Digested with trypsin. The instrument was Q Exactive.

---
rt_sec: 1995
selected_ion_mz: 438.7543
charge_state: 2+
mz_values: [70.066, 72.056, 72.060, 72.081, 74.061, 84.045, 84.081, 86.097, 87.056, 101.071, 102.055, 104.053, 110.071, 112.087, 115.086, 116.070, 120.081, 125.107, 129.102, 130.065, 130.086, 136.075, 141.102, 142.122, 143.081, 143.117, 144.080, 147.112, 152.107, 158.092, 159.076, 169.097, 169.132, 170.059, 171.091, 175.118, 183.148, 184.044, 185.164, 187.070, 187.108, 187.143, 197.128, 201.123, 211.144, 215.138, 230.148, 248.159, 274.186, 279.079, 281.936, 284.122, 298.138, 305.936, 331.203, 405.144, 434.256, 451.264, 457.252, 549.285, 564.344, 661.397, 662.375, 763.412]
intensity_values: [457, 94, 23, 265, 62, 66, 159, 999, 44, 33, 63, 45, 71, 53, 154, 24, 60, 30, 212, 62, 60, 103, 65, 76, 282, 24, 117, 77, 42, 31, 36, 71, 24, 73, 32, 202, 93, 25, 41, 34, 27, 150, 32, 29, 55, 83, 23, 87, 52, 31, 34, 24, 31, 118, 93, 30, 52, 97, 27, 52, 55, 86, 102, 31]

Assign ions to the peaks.
86.097 imm(L/I), 72.081 imm(V), 129.102 y1-H2O, 84.081 imm(K-NH3), 187.143 a2, 662.375 y6, 248.159 y2, 215.138 b2, 147.112 y1, 74.061 imm(T), 130.086 y1-NH3, 434.256 y4, 549.285 y5, 197.128 b2-H2O, 763.412 y7, 230.148 y2-H2O

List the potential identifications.
LTLDSVTK
Estimated confidence: firm
Other contenders: none close

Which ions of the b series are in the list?
b2.

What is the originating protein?
Lipoprotein LPP20-like domain-containing protein (NITMOv2_3175, A0A0K2GFE9), residues 102 to 109.

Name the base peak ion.
Ion: imm(L/I). m/z: 86.097. Corresponds to the immonium ion of leucine or isoleucine.

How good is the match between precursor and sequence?
By calculation the m/z is 438.7555, which means an error of -2.7 ppm.